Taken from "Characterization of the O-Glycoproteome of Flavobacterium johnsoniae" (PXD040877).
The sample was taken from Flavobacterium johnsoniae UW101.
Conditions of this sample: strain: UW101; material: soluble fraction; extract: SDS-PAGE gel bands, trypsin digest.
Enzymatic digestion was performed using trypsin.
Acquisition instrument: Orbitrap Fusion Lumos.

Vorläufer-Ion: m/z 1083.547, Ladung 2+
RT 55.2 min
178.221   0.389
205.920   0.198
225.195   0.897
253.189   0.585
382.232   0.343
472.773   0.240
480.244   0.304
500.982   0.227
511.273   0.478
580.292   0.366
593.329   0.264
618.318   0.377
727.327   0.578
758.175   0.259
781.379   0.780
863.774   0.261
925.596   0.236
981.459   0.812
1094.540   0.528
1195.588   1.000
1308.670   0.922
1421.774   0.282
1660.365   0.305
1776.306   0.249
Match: [+26.0157]-LLEESM[+15.9949]ILTLAEYGLESGR
How sure: 0.90
Theoretical neutral mass: 2165.0926 Da
Protein: Octanoyltransferase (lipB, A5FIL6)
Residues: 121-139
Order not shown by the fragments: L1-L2, S5-I7, A11-E12, G14-R19
Assigned peaks:
ion	m/z
a2	225.195
b2	253.189
b3	382.232
b4	511.273
b5-18	580.292
y6	618.318
b6-18	727.327
y7	781.379
y9	981.459
y10	1094.540
y11	1195.588
y12	1308.670